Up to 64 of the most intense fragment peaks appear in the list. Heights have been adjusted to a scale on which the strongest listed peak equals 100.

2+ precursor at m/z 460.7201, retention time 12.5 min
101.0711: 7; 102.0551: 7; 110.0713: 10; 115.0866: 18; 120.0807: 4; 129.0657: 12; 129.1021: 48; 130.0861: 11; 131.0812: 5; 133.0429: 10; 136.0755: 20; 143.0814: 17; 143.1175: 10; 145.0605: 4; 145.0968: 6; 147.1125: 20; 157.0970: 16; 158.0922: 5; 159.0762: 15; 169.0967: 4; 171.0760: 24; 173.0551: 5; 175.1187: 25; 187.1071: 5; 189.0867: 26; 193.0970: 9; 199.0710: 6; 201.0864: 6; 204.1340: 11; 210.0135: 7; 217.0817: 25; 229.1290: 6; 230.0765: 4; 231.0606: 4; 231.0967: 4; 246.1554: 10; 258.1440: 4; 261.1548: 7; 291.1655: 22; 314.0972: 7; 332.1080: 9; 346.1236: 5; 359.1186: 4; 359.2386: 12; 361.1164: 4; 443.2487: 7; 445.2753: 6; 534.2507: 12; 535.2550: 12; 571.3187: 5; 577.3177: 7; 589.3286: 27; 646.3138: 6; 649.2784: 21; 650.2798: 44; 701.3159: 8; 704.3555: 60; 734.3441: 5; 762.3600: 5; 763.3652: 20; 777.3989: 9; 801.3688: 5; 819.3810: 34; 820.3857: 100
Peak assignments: 175.12 (y1+ +R), 246.16 (y2+ +A), 359.24 (y3+ +I), 589.33 (y5+ +ET), 704.36 (y6+ +D), 819.38 (y7+ +D), 217.08 (b2+ +TD), 332.11 (b3+ +D), 158.09 (y1-NH3+), 229.13 (y2-NH3+), 571.32 (y5-H2O+), 801.37 (y7-H2O+), 199.07 (b2-H2O+), 314.10 (b3-H2O+), 189.09 (a2+), 346.12 (internal DET), 102.06 (imm(E))
Peptide: TDDETIAR
ID confidence: 0.99
Theoretical neutral mass: 919.4247 Da
Precursor error: +1.0 ppm
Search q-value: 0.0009
Measured neutral mass: 919.426 Da
Order not fixed by the main ion series: E4-T5

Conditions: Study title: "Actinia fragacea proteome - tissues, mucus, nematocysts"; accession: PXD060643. The specimen is from Actinia fragacea. Sample conditions: extract: SDT buffer protein extract, trypsin digest. Digestion enzyme: trypsin. Instrument used: Q Exactive HF.